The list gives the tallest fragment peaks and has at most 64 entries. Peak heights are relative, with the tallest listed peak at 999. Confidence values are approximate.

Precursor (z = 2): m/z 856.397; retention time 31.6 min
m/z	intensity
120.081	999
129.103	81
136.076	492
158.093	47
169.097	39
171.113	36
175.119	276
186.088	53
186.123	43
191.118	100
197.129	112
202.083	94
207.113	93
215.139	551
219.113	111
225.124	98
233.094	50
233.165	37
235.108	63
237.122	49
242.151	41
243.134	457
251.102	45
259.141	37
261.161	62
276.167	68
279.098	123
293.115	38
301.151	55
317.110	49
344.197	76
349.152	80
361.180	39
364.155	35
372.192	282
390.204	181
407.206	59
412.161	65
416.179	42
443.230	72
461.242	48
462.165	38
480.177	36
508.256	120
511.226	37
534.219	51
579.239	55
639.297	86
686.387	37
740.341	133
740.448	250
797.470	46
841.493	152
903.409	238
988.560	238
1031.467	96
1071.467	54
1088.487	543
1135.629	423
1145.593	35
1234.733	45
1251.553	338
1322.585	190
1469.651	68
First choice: ELFAYGQYTMTMTR (prob. 0.99)
PTMs: none
Molecular formula: C76H114N18O23S2
Share of listed intensity explained: 71%
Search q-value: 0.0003
From protein: Putative Vitamin B12 transporter BtuB (NITMOv2_1830, A0A0K2GBC1)
Species: Nitrospira moscoviensis
Order not fixed by the main ion series: E1-L2
Fragment assignments: 120.081 (imm F); 136.076 (imm Y); 158.093 (y1-NH3+); 175.119 (y1+); 186.088 (internal GQ); 191.118 (internal FA-CO); 207.113 (internal AY-CO); 215.139 (a2+); 219.113 (internal FA); 225.124 (b2-H2O+); 233.094 (internal TM); 233.165 (internal LF-CO); 235.108 (internal AY); 243.134 (b2+); 259.141 (y2-NH3+); 261.161 (internal LF); 276.167 (y2+); 349.152 (internal YGQ); 372.192 (b3-H2O+); 390.204 (b3+); 407.206 (y3+); 443.230 (b4-H2O+); 461.242 (b4+); 508.256 (y4+); 639.297 (y5+); 740.341 (y6+); 903.409 (y7+); 1031.467 (y8+); 1071.467 (y9-NH3+); 1088.487 (y9+); 1251.553 (y10+); 1322.585 (y11+); 1469.651 (y12+)

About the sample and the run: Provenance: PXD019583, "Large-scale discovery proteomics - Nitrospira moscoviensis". This one is from Nitrospira moscoviensis. The sample: strain: M-1; genome: NZ_CP011801.1; material: cells; medium: NOB mineral salts medium with nitrite; setting: membrane bioreactor, steady state; extract: membrane protein fraction (DDM solubilised). The enzyme used for digestion was trypsin. These spectra were measured on Q Exactive.